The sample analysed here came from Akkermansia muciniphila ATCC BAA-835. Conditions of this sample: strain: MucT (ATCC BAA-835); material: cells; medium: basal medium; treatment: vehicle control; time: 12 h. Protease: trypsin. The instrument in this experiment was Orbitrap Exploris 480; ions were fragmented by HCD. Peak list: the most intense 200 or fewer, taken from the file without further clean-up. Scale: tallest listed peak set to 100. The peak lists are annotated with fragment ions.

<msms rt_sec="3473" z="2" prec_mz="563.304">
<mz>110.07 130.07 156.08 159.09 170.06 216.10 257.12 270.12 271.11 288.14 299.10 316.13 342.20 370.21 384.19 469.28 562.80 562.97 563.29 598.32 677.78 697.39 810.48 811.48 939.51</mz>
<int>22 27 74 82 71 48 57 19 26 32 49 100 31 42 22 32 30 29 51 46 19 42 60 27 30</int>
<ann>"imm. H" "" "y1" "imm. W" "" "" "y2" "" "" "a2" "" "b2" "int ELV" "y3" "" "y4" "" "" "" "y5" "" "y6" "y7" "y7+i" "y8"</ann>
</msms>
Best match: WELVEVLTH (secure)
PTMs: none
Chemical formula: C53H80N12O15
Theoretical neutral mass: 1124.5866 Da
Bond coverage: 8 of 8
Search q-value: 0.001
Taxon: Akkermansia muciniphila
Neutral mass: 1124.593 Da
Specificity: one end was not made by the enzyme
Stretches of unproven order: none